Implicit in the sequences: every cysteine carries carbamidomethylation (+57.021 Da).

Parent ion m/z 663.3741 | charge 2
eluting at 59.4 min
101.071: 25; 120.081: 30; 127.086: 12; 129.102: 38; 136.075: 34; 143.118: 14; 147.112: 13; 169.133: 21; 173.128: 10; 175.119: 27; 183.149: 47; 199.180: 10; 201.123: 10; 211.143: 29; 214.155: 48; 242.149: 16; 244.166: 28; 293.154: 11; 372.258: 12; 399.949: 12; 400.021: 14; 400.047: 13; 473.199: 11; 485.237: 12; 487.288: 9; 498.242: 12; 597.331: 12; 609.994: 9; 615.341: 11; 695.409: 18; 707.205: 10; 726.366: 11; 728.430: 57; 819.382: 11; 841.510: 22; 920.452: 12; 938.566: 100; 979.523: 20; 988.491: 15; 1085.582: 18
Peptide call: [-17.0265]-QYLPLIQDKPK
Est. probability: 0.99
Not ruled out: none in contention
Molecular formula: C63H100N14O17
Calculated monoisotopic mass: 1324.7391 Da
Share of listed intensity explained: 46%
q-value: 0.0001
Protein match: Phenylalanine--tRNA ligase beta subunit (A0A3Q0KJB0)
Position in protein: 208-218
Order taken from the database: Q1-L3
Peak assignments: 147.112 -> y1; 244.166 -> y2; 372.258 -> y3; 487.288 -> y4; 615.341 -> y5; 728.430 -> y6; 841.510 -> y7; 938.566 -> y8; 485.237 -> b4; 129.102 -> y1-H2O; 597.331 -> y5-H2O; 695.409 -> int(PLIQDK); 101.071 -> Q immonium; 136.075 -> Y immonium

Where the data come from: This sample is of Schistosoma mansoni origin. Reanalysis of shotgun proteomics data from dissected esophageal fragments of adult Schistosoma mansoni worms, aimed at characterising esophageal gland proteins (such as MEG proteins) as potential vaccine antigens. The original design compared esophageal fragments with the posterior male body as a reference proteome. Experimental condition: material: esophageal fragment of adult worm; time: adult, 45 days after mouse infection. Protease for the digest: trypsin. Spectra were acquired on Q Exactive HF.